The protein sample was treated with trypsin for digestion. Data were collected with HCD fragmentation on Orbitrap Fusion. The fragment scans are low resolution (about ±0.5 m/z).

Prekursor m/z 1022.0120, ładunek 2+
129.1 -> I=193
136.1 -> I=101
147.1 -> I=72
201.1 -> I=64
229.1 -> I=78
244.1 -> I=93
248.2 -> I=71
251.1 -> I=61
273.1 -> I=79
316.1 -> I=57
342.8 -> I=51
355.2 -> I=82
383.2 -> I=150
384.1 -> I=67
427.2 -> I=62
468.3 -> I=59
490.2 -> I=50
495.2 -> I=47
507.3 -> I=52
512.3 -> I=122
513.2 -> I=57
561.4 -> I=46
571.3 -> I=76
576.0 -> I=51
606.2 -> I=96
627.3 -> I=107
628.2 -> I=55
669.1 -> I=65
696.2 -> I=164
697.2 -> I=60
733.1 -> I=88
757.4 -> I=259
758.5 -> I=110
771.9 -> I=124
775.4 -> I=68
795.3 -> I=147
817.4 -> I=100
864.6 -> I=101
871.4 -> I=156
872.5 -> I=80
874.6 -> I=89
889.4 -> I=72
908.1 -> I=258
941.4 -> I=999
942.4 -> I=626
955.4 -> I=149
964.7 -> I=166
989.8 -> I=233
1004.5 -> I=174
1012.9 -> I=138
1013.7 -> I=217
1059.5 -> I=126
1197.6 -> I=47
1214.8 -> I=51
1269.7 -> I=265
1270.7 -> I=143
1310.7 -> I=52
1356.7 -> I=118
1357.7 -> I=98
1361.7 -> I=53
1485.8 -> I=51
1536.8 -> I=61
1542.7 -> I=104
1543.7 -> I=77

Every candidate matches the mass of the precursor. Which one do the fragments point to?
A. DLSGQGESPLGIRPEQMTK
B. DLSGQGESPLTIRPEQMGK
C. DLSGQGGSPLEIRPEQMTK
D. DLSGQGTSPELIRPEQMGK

A

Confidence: almost certain, 99%
Explained peaks: y(1)-H2O+ = 129.1, y(1)+ = 147.1, a(2)+ = 201.1, b(2)+ = 229.1, y(2)+ = 248.2, b(3)+ = 316.1, b(4)-H2O+ = 355.2, y(4)-NH3+ = 490.2, y(4)+ = 507.3, b(8)-NH3+ = 757.4, b(8)-NH3+ iso1 = 758.5, y(14)++ = 771.9, y(16)++ = 864.6, b(9)+ = 871.4, y(7)+ = 889.4, y(17)++ = 908.1, y(18)++ = 964.7, prec-H2O++ = 1012.9, y(9)+ = 1059.5, y(11)+ = 1269.7, y(11)+ iso1 = 1270.7, b(13)+ = 1310.7, y(12)+ = 1356.7, y(12)+ iso1 = 1357.7, y(13)+ = 1485.8, b(15)+ = 1536.8, y(14)+ = 1542.7, y(14)+ iso1 = 1543.7